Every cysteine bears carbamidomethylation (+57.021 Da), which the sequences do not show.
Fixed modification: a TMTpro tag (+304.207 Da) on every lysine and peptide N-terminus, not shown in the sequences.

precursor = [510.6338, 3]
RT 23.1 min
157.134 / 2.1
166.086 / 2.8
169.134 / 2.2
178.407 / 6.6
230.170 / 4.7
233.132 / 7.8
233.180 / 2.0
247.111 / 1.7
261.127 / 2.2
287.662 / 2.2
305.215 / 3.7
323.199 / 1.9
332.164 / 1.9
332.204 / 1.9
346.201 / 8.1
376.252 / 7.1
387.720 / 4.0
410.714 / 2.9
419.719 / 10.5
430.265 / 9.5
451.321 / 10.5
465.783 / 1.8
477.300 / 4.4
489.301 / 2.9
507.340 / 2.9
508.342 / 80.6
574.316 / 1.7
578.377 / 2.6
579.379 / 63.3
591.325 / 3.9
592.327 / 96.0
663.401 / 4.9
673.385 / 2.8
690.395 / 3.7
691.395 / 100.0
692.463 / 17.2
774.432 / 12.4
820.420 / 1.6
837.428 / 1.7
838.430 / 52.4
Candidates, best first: {"ATDVM[Oxidation]IAGK": "very high, 99%"}
Formula: C54[13C]14H118N12[15N]4O20S | Mass error: +1.0 ppm | Backbone bonds with an ion: 8 of 8 | Source protein: Adenosylhomocysteinase (AHCY, P23526) | Species: Homo sapiens | Order not fixed by the main ion series: none
Fragment annotation: [(451.321, "y1"), (508.342, "y2"), (579.379, "y3"), (692.463, "y4"), (376.252, "b1"), (477.300, "b2"), (592.327, "b3"), (691.395, "b4"), (838.430, "b5"), (574.316, "b3-H2O"), (673.385, "b4-H2O"), (774.432, "b5-CH4SO"), (820.420, "b5-H2O"), (663.401, "a4"), (489.301, "prec-CH4SO^3"), (233.132, "int(M[Oxidation]I-CO)"), (247.111, "int(VM[Oxidation])"), (261.127, "int(M[Oxidation]I)"), (332.164, "int(M[Oxidation]IA)"), (305.215, "whole tag")]

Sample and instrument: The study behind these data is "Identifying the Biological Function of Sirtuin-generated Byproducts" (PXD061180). The sample under study is from Homo sapiens. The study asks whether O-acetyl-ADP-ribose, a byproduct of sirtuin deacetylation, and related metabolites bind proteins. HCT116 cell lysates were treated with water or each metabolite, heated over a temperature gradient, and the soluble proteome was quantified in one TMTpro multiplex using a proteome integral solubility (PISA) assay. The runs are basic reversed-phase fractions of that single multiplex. Sample details: strain: HCT116; material: cell lysate; extract: soluble fraction after 48-58 °C heat gradient; multiplexed treatments: water control, O-acetyl-ADP-ribose, ADP-ribose, nicotinamide, NAD, AMP (1 mM each). Enzymatic digestion was performed using trypsin. Recorded with HCD fragmentation (instrument: Orbitrap Fusion Lumos).